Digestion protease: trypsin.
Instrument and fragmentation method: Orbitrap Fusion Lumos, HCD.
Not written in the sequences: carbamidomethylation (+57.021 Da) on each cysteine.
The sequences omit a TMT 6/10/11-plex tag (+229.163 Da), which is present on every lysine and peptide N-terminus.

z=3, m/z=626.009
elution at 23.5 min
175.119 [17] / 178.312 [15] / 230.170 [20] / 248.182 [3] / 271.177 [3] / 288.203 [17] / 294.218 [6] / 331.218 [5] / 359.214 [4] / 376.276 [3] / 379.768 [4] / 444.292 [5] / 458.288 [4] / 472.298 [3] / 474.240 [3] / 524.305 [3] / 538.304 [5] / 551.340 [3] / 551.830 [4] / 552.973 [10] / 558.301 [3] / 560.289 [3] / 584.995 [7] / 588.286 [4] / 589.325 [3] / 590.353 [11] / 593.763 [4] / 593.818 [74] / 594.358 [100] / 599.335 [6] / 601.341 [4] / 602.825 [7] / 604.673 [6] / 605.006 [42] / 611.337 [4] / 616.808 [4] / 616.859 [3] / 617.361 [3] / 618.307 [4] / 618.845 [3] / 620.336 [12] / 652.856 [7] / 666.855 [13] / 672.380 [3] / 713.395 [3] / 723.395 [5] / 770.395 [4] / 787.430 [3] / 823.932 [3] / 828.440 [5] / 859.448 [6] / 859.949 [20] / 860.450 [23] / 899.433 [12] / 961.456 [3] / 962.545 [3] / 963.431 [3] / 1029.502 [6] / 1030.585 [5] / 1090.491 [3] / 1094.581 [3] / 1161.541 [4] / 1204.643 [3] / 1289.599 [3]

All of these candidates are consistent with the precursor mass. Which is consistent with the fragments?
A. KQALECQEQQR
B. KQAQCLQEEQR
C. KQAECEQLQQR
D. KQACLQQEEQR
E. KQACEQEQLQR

Candidate C. Matched b and y ions stand at 8 for A, 7 for B, 14 for C, 7 for D and 8 for E.

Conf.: firm
Matched peaks: 593.818 = b6-H2O++, 230.170 = whole tag, 175.119 = y1, 666.855 = b7++, 620.336 = p-NH3+++, 602.825 = b6++, 294.218 = b1++, 538.304 = b5++, 723.395 = b8++, 458.288 = b4++, 1161.541 = y9, 787.430 = b9++, 1289.599 = y10, 961.456 = y7, 672.380 = y5, 1090.491 = y8, 1204.643 = b6